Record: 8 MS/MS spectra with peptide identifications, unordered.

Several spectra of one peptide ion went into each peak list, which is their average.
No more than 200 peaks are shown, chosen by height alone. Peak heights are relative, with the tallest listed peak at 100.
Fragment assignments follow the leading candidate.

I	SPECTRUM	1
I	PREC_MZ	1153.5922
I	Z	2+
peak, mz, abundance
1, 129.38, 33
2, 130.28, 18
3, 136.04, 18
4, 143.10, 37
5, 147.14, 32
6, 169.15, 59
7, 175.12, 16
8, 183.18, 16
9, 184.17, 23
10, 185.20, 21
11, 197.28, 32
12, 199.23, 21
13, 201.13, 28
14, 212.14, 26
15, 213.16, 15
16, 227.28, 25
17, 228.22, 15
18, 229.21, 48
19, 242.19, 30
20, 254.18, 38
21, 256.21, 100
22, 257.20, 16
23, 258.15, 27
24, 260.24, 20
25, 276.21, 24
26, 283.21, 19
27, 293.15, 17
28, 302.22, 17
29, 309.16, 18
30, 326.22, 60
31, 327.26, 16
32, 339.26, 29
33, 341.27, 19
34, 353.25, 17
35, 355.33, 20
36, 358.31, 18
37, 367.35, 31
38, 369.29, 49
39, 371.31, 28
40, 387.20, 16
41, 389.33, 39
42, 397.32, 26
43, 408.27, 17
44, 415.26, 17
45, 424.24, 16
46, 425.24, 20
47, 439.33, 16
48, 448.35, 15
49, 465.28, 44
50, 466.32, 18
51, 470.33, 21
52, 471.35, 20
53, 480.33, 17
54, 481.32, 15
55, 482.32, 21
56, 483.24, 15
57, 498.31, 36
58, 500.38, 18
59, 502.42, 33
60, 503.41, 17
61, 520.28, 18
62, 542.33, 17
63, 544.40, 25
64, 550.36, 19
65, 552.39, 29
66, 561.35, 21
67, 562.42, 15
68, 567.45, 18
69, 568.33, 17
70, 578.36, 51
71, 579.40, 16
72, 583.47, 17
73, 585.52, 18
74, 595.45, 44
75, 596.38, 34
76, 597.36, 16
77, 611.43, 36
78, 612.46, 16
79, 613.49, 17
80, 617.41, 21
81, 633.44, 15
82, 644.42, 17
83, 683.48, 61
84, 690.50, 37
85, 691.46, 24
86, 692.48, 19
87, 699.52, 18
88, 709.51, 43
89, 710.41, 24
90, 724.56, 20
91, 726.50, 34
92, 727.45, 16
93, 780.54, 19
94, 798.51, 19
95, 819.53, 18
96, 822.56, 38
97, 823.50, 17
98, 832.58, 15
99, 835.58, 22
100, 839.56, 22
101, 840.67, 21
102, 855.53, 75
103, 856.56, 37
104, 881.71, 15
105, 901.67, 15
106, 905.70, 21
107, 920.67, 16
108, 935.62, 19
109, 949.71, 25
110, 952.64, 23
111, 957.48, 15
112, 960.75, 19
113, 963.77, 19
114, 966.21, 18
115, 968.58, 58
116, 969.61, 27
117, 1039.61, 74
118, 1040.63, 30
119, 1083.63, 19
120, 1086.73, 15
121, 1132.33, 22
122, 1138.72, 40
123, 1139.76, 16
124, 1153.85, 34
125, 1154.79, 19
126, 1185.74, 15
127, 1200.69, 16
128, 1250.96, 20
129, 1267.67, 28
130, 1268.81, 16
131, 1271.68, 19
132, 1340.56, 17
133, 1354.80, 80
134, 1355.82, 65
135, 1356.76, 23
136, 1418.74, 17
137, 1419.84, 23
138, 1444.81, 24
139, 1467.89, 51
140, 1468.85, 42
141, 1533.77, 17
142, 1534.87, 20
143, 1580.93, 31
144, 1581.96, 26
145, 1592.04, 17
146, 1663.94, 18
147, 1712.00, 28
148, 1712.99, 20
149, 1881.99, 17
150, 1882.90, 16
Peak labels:
* 147.14 = y1
* 260.24 = y2
* 389.33 = y3
* 552.39 = y4
* 683.48 = y5
* 798.51 = y6
* 855.53 = y7
* 968.58 = y8
* 1039.61 = y9
* 1138.72 = y10
* 1267.67 = y11
* 1354.80 = y12
* 1467.89 = y13
* 1580.93 = y14
* 1712.00 = y15
* 1881.99 = y17
* 229.21 = b2
* 326.22 = b3
* 425.24 = b4
* 482.32 = b5
* 595.45 = b6
* 726.50 = b7
* 839.56 = b8
* 952.64 = b9
* 371.31 = y3-18
* 212.14 = b2-17
* 309.16 = b3-17
* 408.27 = b4-17
* 465.28 = b5-17
* 578.36 = b6-17
* 709.51 = b7-17
* 822.56 = b8-17
* 935.62 = b9-17
* 201.13 = a2
* 397.32 = a4
* 567.45 = a6
* 136.04 = Y immonium
* 466.32 = b5-17 iso1
* 579.40 = b6-17 iso1
* 710.41 = b7-17 iso1
* 727.45 = b7 iso1
* 823.50 = b8-17 iso1
* 856.56 = y7 iso1
* 969.61 = y8 iso1
* 1040.63 = y9 iso1
* 1139.76 = y10 iso1
* 1268.81 = y11 iso1
* 1355.82 = y12 iso1
* 1468.85 = y13 iso1
* 1581.96 = y14 iso1
* 1712.99 = y15 iso1
* 1882.90 = y17 iso1
Proposed peptide: NNPVGLMLLSEVALGDMYELK (0.99)
Molecular formula: C102H168N24O32S2 | Bond coverage: 19 of 20 | Protein: Poly [ADP-ribose] polymerase 1 (PARP1, Q9ZSV1) | Position in protein: 881-901

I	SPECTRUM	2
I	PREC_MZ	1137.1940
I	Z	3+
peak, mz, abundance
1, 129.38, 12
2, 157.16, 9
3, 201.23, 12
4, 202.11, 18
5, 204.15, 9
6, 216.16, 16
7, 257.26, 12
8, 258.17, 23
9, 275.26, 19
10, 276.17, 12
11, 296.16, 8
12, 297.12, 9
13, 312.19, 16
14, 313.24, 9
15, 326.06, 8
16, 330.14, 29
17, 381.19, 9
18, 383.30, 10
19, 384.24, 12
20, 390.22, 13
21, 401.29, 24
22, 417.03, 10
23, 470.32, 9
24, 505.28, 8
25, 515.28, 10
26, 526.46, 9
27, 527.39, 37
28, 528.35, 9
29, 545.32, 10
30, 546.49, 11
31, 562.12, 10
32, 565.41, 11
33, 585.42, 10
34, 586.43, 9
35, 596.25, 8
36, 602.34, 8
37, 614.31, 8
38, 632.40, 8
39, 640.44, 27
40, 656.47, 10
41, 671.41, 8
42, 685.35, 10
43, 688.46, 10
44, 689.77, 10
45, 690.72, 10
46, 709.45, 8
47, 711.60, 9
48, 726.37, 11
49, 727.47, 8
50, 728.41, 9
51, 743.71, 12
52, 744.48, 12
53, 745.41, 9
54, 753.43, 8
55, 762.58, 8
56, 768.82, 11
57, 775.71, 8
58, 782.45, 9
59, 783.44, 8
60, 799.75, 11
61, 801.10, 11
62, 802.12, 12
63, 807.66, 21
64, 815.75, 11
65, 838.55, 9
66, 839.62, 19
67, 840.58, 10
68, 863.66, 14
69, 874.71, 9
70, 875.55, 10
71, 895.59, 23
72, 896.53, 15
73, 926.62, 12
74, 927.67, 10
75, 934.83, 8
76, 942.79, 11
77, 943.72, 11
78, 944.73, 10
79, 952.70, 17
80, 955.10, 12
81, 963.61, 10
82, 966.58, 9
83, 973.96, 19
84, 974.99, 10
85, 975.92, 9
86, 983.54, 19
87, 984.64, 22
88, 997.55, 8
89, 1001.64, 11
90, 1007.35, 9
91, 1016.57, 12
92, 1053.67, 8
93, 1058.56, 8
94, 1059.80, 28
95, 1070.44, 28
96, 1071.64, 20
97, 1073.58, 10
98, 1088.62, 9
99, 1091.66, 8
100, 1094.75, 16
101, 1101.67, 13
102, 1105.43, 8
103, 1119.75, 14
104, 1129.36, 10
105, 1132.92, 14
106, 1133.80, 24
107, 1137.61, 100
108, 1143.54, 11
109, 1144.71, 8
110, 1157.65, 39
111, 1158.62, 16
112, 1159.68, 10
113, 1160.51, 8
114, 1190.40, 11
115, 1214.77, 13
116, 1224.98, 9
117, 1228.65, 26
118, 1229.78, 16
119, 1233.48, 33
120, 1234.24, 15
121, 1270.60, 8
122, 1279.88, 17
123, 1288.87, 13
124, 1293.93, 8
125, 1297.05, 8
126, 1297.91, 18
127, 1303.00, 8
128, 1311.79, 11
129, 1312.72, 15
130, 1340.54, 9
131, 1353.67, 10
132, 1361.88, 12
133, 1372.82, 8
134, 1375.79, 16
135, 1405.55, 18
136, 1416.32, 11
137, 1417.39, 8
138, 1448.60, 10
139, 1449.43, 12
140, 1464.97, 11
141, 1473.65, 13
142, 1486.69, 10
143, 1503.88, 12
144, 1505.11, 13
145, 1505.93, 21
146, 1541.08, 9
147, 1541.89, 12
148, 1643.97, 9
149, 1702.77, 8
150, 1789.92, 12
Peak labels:
* 275.26 = y2
* 390.22 = y3
* 527.39 = y4
* 640.44 = y5
* 839.62 = y7
* 926.62 = y8
* 983.54 = y9
* 1157.65 = y11
* 1228.65 = y12
* 1375.79 = y13
* 688.46 = y13^2
* 1503.88 = y14
* 1702.77 = y16
* 1789.92 = y17
* 895.59 = y17^2
* 1059.80 = y20^2
* 1132.92 = y21^2
* 1233.48 = y23^2
* 1448.60 = y27^2
* 1505.11 = y28^2
* 1541.08 = y29^2
* 202.11 = b2
* 330.14 = b3
* 401.29 = b4
* 515.28 = b5
* 602.34 = b6
* 1091.66 = b20^2
* 257.26 = y2-18
* 966.58 = y9-17
* 312.19 = b3-18
* 384.24 = b4-17
* 1312.72 = b26-18^2
* 528.35 = y4 iso1
* 840.58 = y7 iso1
* 1158.62 = y11 iso1
* 1229.78 = y12 iso1
Proposed peptide: NSQANSSQQSLFSQLSAQQM(+15.99)ASSGSAQLHDQK (0.99)
Molecular formula: C137H221N45O55S | Bond coverage: 21 of 31

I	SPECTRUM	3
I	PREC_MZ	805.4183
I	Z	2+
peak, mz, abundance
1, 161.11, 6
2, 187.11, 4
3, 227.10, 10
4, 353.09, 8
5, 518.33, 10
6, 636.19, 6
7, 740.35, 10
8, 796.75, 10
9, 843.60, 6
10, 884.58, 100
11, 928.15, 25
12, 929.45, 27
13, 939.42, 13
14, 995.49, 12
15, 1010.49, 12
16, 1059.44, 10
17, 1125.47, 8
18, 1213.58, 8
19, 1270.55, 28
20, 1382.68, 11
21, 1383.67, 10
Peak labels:
* 939.42 = y9
* 1010.49 = y10
* 1125.47 = y11
* 1382.68 = y14
* 740.35 = b8-18
* 843.60 = a9
* 1383.67 = y14 iso1
Proposed peptide: NLLGSDASLAVHAGER (0.90)
Molecular formula: C67H112N22O24 | Bond coverage: 4 of 15

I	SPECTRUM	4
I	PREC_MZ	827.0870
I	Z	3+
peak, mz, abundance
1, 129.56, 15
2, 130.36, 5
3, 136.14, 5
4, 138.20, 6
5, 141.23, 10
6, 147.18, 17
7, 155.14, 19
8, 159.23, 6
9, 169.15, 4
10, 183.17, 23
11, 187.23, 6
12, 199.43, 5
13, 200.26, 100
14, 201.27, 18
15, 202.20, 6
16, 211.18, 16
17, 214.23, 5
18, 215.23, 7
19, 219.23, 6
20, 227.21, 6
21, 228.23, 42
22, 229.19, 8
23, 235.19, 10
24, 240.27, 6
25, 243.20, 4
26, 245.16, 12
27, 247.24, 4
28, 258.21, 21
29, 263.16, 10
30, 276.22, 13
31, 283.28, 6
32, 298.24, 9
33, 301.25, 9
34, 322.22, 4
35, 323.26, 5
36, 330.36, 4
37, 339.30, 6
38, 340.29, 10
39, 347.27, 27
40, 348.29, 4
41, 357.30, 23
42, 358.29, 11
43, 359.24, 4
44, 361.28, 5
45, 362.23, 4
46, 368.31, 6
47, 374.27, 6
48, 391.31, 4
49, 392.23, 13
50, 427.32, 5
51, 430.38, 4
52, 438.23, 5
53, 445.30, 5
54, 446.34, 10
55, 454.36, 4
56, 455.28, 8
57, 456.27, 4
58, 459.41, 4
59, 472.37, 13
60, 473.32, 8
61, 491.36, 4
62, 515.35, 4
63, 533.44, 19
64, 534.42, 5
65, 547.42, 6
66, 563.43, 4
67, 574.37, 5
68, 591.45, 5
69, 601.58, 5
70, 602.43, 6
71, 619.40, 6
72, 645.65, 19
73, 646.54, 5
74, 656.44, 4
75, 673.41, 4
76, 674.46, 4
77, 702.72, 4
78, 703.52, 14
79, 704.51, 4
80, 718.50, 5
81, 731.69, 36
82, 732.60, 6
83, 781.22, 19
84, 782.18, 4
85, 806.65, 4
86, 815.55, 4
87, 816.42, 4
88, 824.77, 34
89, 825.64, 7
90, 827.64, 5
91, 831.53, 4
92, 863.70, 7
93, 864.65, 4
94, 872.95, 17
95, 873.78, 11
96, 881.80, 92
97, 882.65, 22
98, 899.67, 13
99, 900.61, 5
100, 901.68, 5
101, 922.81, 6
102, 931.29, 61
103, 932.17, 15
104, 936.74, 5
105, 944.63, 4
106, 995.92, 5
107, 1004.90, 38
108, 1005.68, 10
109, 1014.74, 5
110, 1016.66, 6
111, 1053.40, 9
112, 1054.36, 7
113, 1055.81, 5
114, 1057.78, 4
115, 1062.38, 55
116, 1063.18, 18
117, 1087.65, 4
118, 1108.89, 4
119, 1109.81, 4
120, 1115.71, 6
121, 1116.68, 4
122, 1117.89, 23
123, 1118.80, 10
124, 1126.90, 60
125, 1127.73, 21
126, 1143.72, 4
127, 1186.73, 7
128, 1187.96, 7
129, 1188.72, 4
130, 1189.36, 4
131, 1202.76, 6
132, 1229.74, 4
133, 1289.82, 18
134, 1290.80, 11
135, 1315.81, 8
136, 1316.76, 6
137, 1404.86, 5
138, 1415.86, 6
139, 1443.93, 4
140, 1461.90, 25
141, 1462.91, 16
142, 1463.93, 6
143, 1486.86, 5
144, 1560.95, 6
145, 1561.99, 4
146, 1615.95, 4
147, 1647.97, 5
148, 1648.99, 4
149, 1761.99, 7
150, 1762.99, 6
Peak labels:
* 147.18 = y1
* 276.22 = y2
* 347.27 = y3
* 446.34 = y4
* 533.44 = y5
* 703.52 = y7
* 899.67 = y9
* 1055.81 = y10
* 1202.76 = y11
* 1289.82 = y12
* 645.65 = y12^2
* 1404.86 = y13
* 1461.90 = y14
* 731.69 = y14^2
* 1560.95 = y15
* 781.22 = y15^2
* 1647.97 = y16
* 824.77 = y16^2
* 1761.99 = y17
* 881.80 = y17^2
* 931.29 = y18^2
* 1004.90 = y19^2
* 1062.38 = y20^2
* 1126.90 = y21^2
* 228.23 = b2
* 357.30 = b3
* 472.37 = b4
* 619.40 = b5
* 718.50 = b6
* 258.21 = y2-18
* 1117.89 = y21-18^2
* 211.18 = b2-17
* 339.30 = b3-18
* 340.29 = b3-17
* 455.28 = b4-17
* 200.26 = a2
* 534.42 = y5 iso1
* 704.51 = y7 iso1
* 900.61 = y9 iso1
* 1290.80 = y12 iso1
* 1462.91 = y14 iso1
* 1561.99 = y15 iso1
* 1648.99 = y16 iso1
* 1762.99 = y17 iso1
Proposed peptide: NLEDFVNSVGDSFRPVGISVAEK (0.99)
Molecular formula: C109H171N29O37 | Bond coverage: 19 of 22

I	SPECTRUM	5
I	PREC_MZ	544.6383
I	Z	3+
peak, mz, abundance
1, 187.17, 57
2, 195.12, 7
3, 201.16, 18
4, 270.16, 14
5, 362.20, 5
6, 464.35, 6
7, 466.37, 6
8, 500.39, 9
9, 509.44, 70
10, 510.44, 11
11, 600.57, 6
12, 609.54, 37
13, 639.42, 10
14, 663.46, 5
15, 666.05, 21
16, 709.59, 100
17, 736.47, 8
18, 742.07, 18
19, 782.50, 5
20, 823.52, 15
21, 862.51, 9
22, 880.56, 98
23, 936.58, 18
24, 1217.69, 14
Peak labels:
* 823.52 = y7
* 880.56 = y8
* 509.44 = y9^2
* 1217.69 = y11
* 609.54 = y11^2
* 666.05 = y12^2
* 709.59 = y13^2
* 201.16 = y2-17
* 464.35 = y4-18
* 862.51 = y8-18
* 500.39 = y9-18^2
* 600.57 = y11-18^2
* 187.17 = a2
Proposed peptide: LTSLSLHGLLDYTAK (0.90)
Molecular formula: C74H122N18O23 | Bond coverage: 6 of 14

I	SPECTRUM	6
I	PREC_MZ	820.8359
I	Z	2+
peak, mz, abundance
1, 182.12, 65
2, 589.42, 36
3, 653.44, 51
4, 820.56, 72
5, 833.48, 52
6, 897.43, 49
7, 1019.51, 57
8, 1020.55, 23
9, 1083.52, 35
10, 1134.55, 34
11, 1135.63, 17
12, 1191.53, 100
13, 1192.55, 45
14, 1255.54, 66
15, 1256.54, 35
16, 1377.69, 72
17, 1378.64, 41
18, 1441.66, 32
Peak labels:
* 653.44 = y5
* 897.43 = y7
* 1083.52 = y9
* 1255.54 = y11
* 1441.66 = y12
* 182.12 = b2-18
* 1256.54 = y11 iso1
Proposed peptide: QAWGDDADEFSPM(+15.99)R (0.90)
Molecular formula: C69H97N19O26S | Bond coverage: 5 of 13

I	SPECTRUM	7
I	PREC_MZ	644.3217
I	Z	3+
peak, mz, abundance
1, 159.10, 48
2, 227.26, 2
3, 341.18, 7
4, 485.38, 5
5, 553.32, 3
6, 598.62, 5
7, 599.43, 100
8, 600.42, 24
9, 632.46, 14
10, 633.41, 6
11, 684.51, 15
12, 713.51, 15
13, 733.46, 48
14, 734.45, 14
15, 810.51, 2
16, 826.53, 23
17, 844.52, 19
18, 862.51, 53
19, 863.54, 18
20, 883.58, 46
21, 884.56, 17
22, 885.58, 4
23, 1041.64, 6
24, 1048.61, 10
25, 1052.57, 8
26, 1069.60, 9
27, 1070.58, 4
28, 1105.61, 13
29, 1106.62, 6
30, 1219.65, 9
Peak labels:
* 632.46 = y5
* 733.46 = y6
* 862.51 = y7
* 1048.61 = y8
* 1105.61 = y9
* 553.32 = y9^2
* 1219.65 = y10
* 599.43 = b5
* 826.53 = b7
* 883.58 = b8
* 1069.60 = b9
* 485.38 = y4-18
* 844.52 = y7-18
* 1052.57 = b9-17
* 684.51 = a6
* 1041.64 = a9
* 159.10 = W immonium
* 600.42 = b5 iso1
* 633.41 = y5 iso1
* 734.45 = y6 iso1
* 863.54 = y7 iso1
* 884.56 = b8 iso1
* 1070.58 = b9 iso1
* 1106.62 = y9 iso1
Proposed peptide: REDVVINGWETEQVEK (0.90)
Molecular formula: C83H131N23O30 | Bond coverage: 7 of 15

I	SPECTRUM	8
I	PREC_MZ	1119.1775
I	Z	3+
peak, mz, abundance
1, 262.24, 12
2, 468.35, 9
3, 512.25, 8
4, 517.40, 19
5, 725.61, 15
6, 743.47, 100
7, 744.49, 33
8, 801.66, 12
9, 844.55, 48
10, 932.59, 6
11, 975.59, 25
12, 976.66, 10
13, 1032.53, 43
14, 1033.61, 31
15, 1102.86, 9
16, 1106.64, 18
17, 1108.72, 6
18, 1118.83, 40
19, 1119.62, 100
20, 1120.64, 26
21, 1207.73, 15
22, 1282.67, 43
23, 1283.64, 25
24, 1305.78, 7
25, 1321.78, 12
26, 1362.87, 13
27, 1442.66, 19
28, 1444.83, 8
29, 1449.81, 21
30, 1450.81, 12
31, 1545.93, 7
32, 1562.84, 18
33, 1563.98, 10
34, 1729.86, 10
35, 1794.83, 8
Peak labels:
* 517.40 = y4
* 743.47 = y6
* 844.55 = y7
* 975.59 = y8
* 1032.53 = y9
* 1282.67 = y11
* 1442.66 = y12
* 1444.83 = y24^2
* 468.35 = b5
* 1106.64 = b10
* 1207.73 = b11
* 1321.78 = b12
* 1449.81 = b13
* 725.61 = b13^2
* 1562.84 = b14
* 1545.93 = b14-17
* 801.66 = b15-18^2
* 744.49 = y6 iso1
* 976.66 = y8 iso1
* 1033.61 = y9 iso1
* 1283.64 = y11 iso1
* 1450.81 = b13 iso1
* 1563.98 = b14 iso1
Proposed peptide: LGSPLSWDHITNQIGM(+15.99)FC(+57.02)YSGMTPEQVDR (0.90)
Molecular formula: C145H219N39O47S3 | Bond coverage: 13 of 28

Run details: The biological material was derived from Zea mays. Peptides were fragmented with HCD. The fragment scans are low resolution (about ±0.5 m/z).